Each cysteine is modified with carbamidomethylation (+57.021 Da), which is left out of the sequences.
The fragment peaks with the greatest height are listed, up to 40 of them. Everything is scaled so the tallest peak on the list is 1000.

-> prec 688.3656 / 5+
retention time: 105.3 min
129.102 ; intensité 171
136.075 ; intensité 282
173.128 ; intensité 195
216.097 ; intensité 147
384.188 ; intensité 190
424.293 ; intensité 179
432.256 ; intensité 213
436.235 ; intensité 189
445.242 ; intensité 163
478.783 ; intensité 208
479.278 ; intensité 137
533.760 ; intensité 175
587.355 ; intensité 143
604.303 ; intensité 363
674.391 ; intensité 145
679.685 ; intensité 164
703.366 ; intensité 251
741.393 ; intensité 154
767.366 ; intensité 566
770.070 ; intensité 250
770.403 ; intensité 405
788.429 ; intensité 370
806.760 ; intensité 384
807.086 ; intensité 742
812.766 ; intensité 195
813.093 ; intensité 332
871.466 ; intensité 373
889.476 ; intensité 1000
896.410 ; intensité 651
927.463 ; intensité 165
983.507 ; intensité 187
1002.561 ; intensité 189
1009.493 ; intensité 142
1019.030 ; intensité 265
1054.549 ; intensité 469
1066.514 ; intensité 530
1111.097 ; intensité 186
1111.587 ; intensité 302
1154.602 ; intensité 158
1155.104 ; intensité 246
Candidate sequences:
1. KPVVYSNTIQSLAAIVRAMDTLGIEYGDKER, probability 99%
Mods: none | Molecular formula: C151H249N41O48S | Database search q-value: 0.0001 | Measured neutral mass: 3436.792 Da | Order taken from the database: K1-V4, S11-L12, I15-L22, G27-D28, K29-R31
Ion assignments: 136.075 is Y immonium; 216.097 is NT internal; 384.188 is y6^2; 424.293 is b4; 432.256 is y3; 436.235 is b8-H2O^2; 445.242 is b8^2; 533.760 is y9^2; 587.355 is b5; 604.303 is y5; 674.391 is b6; 679.685 is y18^3; 703.366 is y19^3; 767.366 is y6; 770.070 is y21^3; 770.403 is y21^3 13C; 788.429 is b7; 871.466 is b8-H2O; 889.476 is b8; 896.410 is y7; 983.507 is y17^2; 1002.561 is b9; 1009.493 is y8; 1019.030 is y18^2; 1054.549 is y19^2; 1066.514 is y9; 1154.602 is y21^2; 1155.104 is y21^2 13C

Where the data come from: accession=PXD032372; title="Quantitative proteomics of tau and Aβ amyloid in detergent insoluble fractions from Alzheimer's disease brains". This sample is of Homo sapiens origin. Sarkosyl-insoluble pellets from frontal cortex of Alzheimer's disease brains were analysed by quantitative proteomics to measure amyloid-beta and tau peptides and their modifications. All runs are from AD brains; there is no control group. Experimental condition: material: frontal cortex; clinical group: Alzheimer's disease. enzyme=Lys-N. The peptide ions were fragmented by HCD; the mass spectrometer was Orbitrap Eclipse.